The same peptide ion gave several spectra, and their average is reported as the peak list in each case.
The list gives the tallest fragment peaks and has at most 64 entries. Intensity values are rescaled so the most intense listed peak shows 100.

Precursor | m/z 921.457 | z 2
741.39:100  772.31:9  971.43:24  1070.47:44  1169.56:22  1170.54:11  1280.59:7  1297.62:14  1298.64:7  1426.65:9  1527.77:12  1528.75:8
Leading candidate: SQVTEQVVDDPMQIPR (high)
Modified residues: none
Monoisotopic mass: 1840.8989 Da
Share of listed intensity explained: 100%
Backbone bonds with an ion: 7 of 15
Stretches of unproven order: S1-V3, P11-R16
Fragment ions: 741.39 = y6 | 772.31 = b7 | 971.43 = y8 | 1070.47 = y9 | 1169.56 = y10 | 1170.54 = y10 isotope | 1280.59 = y11-NH3 | 1297.62 = y11 | 1298.64 = y11 isotope | 1426.65 = y12 | 1527.77 = y13 | 1528.75 = y13 isotope

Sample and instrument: The origin of the sample is Zea mays. Spectra were acquired by HCD fragmentation. Low-resolution MS/MS; allow 0.5 m/z on fragment masses.